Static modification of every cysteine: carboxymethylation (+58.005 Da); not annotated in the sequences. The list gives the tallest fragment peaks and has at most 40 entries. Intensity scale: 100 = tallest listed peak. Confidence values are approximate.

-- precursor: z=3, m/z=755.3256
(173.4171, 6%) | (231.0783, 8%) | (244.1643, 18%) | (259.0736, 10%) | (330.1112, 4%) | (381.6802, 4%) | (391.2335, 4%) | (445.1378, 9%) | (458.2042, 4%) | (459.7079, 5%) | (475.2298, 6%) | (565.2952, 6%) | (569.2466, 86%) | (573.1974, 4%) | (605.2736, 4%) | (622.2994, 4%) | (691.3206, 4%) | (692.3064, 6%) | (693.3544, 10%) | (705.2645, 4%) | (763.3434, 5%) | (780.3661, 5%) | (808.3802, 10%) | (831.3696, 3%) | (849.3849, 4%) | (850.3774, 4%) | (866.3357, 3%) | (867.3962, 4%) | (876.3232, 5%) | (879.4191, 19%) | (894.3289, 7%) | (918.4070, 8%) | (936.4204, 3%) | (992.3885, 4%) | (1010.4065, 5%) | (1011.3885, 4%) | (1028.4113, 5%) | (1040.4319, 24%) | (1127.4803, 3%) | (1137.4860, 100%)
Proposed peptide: AAANFFSASCVPCADQSSFPK
Probability correct: 0.99
Theoretical neutral mass: 2262.9562 Da | Intensity explained: 88% | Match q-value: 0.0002 | Protein match: Serotransferrin (TF, Q29443) | Species: Bos taurus | Observed mass: 2262.955 Da | Residues the ladder does not order: A1-F5, S7-A8, P20-K21
Peak labels: 1137.4860 [y10]; 569.2466 [y10++]; 1040.4319 [y9]; 879.4191 [y8]; 244.1643 [y2]; 808.3802 [y7]; 259.0736 [int. PC]; 693.3544 [y6]; 445.1378 [int. PCAD]; 231.0783 [int. PC-CO]; 475.2298 [b5]; 565.2952 [y5]; 692.3064 [b7-NH3]; 780.3661 [b8]; 763.3434 [b8-NH3]; 1010.4065 [b10-H2O]; 1028.4113 [b10]; 330.1112 [int. PCA]; 391.2335 [y3]; 849.3849 [b9-H2O]; 573.1974 [int. PCADQ]; 622.2994 [b6]; 1011.3885 [b10-NH3]; 691.3206 [b7-H2O]; 867.3962 [b9]; 458.2042 [b5-NH3]; 850.3774 [b9-NH3]; 605.2736 [b6-NH3]; 1127.4803 [b11]

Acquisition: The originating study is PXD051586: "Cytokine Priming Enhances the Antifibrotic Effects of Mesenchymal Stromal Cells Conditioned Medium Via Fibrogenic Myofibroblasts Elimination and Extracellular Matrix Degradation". The origin of the sample is Homo sapiens. Sample conditions: strain: adipose-derived mesenchymal stromal cells; material: conditioned medium; treatment: none (resting); extract: proteins retained on 3 kDa filter. Proteolytic enzyme: trypsin. The measurements were made on Orbitrap Fusion.